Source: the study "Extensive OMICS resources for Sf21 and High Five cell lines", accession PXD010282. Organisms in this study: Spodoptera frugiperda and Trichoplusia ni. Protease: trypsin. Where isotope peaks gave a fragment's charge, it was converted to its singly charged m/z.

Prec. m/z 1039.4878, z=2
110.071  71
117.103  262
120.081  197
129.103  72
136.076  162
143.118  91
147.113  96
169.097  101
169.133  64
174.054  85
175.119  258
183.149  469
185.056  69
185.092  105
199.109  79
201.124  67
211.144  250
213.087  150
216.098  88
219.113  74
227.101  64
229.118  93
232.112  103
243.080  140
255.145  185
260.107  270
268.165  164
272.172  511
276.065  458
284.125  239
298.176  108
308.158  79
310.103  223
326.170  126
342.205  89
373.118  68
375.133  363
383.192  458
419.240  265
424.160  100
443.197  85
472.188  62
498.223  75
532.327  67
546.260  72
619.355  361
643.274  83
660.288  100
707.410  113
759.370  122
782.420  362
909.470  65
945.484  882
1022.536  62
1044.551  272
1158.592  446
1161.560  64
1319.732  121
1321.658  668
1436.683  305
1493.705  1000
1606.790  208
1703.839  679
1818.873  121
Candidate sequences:
* VC[+57.0215]DPLGDYNVYYSLFPR - 0.99
Chemical formula: C96H136N22O28S; Mass error: -0.2 ppm; Share of listed intensity explained: 76%
Fragment ions:
- y12, 1493.705
- y7, 945.484
- y14, 1703.839
- y10, 1321.658
- y2, 272.172
- internal PL-CO, 183.149
- internal DPLG, 383.192
- internal C[+57.0215]D, 276.065
- y9, 1158.592
- b3, 375.133
- y6, 782.420
- y5, 619.355
- y11, 1436.683
- y8, 1044.551
- b2, 260.107
- y3, 419.240
- y1, 175.119
- internal PL, 211.144
- y13, 1606.790
- immonium F, 120.081
- y2-NH3, 255.145
- internal PLG, 268.165
- immonium Y, 136.076
- internal DP, 213.087
- internal DPL, 326.170
- y15, 1818.873
- internal DP-CO, 185.092
- a2, 232.112
- internal PLGDY, 546.260
- internal C[+57.0215]DP, 373.118
- y4, 532.327
- internal SL, 201.124
- b4, 472.188